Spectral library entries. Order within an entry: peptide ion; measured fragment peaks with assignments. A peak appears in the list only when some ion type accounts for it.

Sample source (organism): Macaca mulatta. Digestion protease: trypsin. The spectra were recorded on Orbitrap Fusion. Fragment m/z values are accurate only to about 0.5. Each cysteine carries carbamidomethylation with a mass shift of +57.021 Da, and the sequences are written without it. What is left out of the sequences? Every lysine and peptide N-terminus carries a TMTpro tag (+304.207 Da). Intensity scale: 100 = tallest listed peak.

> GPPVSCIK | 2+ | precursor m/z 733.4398
'362.28','40' [b1]  '451.35','46' [y1]  '552.89','100' [y7++]  '564.46','22' [y2]  '627.46','16' [a4]  '655.50','63' [b4]
'656.38','10' [b4 iso1]  '742.39','8' [b5]  '811.52','73' [y4]  '812.49','18' [y4 iso1]  '902.54','17' [b6]  '1007.63','14' [y6]
'1015.65','43' [b7]  '1104.70','96' [y7]  '1105.77','29' [y7 iso1]
How sure: 99%